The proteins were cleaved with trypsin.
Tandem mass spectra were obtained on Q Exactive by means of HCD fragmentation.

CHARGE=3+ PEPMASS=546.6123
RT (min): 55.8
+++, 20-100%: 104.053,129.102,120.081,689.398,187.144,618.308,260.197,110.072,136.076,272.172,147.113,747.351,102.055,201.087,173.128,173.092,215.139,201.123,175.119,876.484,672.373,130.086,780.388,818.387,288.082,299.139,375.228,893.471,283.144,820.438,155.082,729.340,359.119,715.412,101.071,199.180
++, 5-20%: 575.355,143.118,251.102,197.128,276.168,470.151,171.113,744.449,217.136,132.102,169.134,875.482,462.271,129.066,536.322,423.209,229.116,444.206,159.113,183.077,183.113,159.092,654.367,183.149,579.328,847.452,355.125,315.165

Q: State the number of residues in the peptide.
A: 15 amino acid residues.

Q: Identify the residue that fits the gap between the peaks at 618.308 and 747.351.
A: The gap equals 129.043 and corresponds to glutamate (E), which has a residue mass of 129.043.

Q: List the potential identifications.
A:
1. KFVSLNMAEAGDDLK, 0.99

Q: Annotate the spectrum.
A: 147.113 -> y1 | 260.197 -> y2 | 375.228 -> y3 | 618.308 -> y6 | 747.351 -> y7 | 818.387 -> y8 | 276.168 -> b2 | 462.271 -> b4 | 575.355 -> b5 | 689.398 -> b6 | 820.438 -> b7 | 129.102 -> y1-18 | 130.086 -> y1-17 | 729.340 -> y7-18 | 672.373 -> b6-17 | 288.082 -> int GDD | 315.165 -> int SLN | 359.119 -> int AGDD | 102.055 -> imm(E) | 104.053 -> imm(M) | 120.081 -> imm(F)

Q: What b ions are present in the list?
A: b2, b4, b5, b6 and b7.

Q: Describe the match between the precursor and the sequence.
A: The deviation from the calculated m/z of 546.6116 is +1.2 ppm.

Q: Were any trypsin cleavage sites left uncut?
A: Yes, 1: after K1.

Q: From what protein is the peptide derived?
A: Uncharacterized protein, isoform A (Dmel\CG7692, Q9VVF8), residues 644 to 658 (other genes whose proteins hold it: 1).